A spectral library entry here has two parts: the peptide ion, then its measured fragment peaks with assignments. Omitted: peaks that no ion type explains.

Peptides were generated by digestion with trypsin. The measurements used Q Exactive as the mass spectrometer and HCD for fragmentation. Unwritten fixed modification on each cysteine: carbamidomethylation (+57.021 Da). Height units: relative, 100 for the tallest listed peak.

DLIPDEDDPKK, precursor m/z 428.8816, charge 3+
129.102	88	y1-H2O
130.086	22	y1-NH3
147.113	36	y1
185.092	13	int PD-CO
186.635	8	y3^2
201.124	100	a2
213.088	18	int PD
226.156	36	int PK
229.118	36	b2
275.208	10	y2
342.131	8	int PDE
372.261	61	y3
457.156	11	int PDED
472.220	20	y8^2
572.183	41	int PDEDD
731.353	11	y6
846.387	24	y7
943.440	8	y8
Match probability: 0.99

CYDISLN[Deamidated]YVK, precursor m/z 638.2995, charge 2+
133.044	23	a1
136.076	29	imm. Y
246.181	35	y2
296.108	100	a2
409.243	31	y3
439.129	42	b3
524.271	32	y4
724.384	51	y6
952.503	27	y8
Match probability: 0.99

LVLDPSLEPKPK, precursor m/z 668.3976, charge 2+
129.102	14	y1-H2O
147.112	6	y1
157.097	6	int PS-CO
167.082	4	int PS-H2O
185.092	7	int PS
185.165	96	a2
201.123	4	int SL
213.160	65	b2
226.155	26	y2-H2O
229.119	6	int LD
244.165	25	y2
326.243	4	b3
328.186	8	int VLD
427.219	9	int PSLE
441.270	9	b4
448.266	37	y8^2
469.314	36	y4
598.358	5	y5
652.363	8	int PSLEPK
711.434	7	y6
798.469	11	y7
877.509	6	y8-H2O
895.524	100	y8
1010.547	22	y9
1123.629	33	y10
Match probability: 0.99

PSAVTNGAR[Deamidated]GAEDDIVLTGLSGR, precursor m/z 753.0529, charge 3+
102.056	9	imm. E
158.092	13	y1-NH3
173.128	18	int VT-CO
175.119	11	y1
201.123	15	int VT
256.129	11	b3
319.171	17	y3
327.202	12	a4
355.198	21	b4
360.104	10	int EDD
432.257	17	y4
456.245	11	b5
456.732	10	b10^2
489.278	76	y5
570.291	12	b6
590.326	100	y6
629.322	14	y12-NH3^2
698.349	9	b8
703.411	100	y7
802.477	92	y8
838.400	11	b9-NH3
855.416	9	b9
915.561	13	y9
1030.581	11	y10
1145.611	16	y11
1325.553	16	b14-NH3
1342.581	34	b14
1402.705	11	y14
Match probability: 0.90